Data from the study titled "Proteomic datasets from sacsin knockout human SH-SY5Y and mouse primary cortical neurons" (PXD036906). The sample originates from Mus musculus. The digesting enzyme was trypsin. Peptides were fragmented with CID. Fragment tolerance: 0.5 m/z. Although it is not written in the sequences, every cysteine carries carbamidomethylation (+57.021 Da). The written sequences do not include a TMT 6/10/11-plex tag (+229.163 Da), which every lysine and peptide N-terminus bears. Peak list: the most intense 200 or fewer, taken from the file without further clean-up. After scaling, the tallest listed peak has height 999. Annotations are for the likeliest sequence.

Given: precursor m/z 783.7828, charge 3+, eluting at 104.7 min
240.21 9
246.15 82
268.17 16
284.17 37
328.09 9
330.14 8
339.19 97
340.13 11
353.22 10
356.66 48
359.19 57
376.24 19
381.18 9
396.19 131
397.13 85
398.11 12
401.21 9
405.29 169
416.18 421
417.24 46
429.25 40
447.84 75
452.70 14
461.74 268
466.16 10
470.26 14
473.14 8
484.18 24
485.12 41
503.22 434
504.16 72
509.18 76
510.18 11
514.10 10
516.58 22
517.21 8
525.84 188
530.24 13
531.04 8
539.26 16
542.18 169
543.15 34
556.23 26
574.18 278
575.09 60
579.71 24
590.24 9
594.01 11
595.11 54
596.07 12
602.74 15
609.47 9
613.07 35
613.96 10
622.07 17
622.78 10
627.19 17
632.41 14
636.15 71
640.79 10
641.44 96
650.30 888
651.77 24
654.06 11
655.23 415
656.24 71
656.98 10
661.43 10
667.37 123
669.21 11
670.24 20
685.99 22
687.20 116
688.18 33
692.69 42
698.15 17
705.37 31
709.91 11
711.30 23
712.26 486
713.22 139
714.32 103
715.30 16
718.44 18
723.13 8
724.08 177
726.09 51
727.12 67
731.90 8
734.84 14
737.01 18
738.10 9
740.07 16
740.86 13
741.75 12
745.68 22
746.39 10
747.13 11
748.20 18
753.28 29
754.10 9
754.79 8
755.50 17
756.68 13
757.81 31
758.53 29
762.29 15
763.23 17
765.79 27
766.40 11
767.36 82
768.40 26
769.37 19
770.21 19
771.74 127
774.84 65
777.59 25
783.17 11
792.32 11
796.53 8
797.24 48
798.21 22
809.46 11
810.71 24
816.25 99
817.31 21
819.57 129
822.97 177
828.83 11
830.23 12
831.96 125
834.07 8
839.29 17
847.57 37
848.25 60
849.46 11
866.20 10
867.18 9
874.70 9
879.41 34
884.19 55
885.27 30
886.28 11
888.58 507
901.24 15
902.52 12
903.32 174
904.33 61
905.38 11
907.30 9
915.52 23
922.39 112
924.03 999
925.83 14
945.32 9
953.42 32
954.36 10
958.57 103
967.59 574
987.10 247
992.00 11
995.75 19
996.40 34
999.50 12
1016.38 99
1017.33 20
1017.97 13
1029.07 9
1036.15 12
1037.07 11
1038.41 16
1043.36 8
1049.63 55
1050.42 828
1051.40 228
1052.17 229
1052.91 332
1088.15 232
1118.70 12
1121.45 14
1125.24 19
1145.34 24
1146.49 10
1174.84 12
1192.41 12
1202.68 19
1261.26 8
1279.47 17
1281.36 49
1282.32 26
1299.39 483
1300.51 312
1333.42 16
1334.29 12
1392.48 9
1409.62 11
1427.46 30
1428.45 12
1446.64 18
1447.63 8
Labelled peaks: {"246.15": "y2", "359.19": "y3", "416.18": "y4", "503.22": "y5", "574.18": "y6", "687.20": "y7", "816.25": "y8", "903.32": "y9", "1016.38": "y10", "1299.39": "y13", "650.30": "y13²⁺", "819.57": "y16²⁺", "429.25": "b3", "542.18": "b4", "655.23": "b5", "712.26": "b6", "405.29": "b7²⁺", "922.39": "b8", "461.74": "b8²⁺", "1050.42": "b9", "525.84": "b9²⁺", "667.37": "b12²⁺", "724.08": "b13²⁺", "767.36": "b14²⁺", "831.96": "b15²⁺", "888.58": "b16²⁺", "924.03": "b17²⁺", "967.59": "b18²⁺", "1052.91": "b20²⁺", "1088.15": "b21²⁺", "485.12": "y5-H2O", "556.23": "y6-H2O", "670.24": "y7-NH3", "822.97": "b15-H2O²⁺", "958.57": "b18-H2O²⁺", "987.10": "b19-H2O²⁺", "417.24": "y4 iso1", "504.16": "y5 iso1", "543.15": "b4 iso1", "575.09": "y6 iso1", "656.24": "b5 iso1", "688.18": "y7 iso1", "713.22": "b6 iso1", "817.31": "y8 iso1", "1017.33": "y10 iso1", "1051.40": "b9 iso1", "1300.51": "y13 iso1"}
Candidate sequences:
* GAALLGPLQPGELSELASGLAR (prob. 99%)
Modifications: only the fixed ones | Formula: C101[13C]4H178N27[15N]O32 | Theoretical neutral mass: 2348.3266 Da | Precursor mass error: -0.0 ppm | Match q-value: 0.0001 | Protein's organism: Mus musculus | Order not fixed by the main ion series: G1-A3, P10-E12